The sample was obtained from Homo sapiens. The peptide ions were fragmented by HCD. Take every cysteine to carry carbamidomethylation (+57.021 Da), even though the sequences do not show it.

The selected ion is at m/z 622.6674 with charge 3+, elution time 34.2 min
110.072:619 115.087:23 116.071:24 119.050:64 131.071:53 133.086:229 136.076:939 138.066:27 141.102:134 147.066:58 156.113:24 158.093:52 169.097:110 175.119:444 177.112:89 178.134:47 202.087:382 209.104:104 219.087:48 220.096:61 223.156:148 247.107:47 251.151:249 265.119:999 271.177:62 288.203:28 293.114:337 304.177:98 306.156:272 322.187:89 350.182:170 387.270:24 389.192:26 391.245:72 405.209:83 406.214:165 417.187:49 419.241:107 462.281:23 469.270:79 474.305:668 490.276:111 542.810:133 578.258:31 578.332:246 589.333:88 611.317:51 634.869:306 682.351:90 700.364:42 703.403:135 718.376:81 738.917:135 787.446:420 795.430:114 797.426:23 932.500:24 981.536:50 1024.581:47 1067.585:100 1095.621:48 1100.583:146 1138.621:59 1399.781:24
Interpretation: YEPAHLAPLREDSVLR
Posterior probability: 99%
Modifications: none | Theoretical neutral mass: 1864.9795 Da | Source protein: Zinc finger and BTB domain-containing protein 18 (ZBTB18, Q99592) | Position in protein: 309-324 | Protein's organism: Homo sapiens | Residues the ladder does not order: Y1-E2, P8-R10
Fragment matches: imm(H) 110.07; imm(Y) 136.08; internal-PA-CO 141.10; y1-NH3 158.09; internal-PA 169.10; y1 175.12; internal-AH 209.10; internal-HL-CO 223.16; internal-HL 251.15; a2 265.12; y2-NH3 271.18; y2 288.20; b2 293.11; internal-PAH 306.16; internal-AHL 322.19; y3 387.27; internal-PAHL 419.24; y4 474.31; internal-PAHLA 490.28; y9^2 542.81; y10^2 578.33; y5 589.33; internal-PLRED 611.32; y11^2 634.87; y6-H2O 700.36; y12^2 703.40; y6 718.38; y13^2 738.92; y14^2 787.45; y9-NH3 1067.59; y10-NH3 1138.62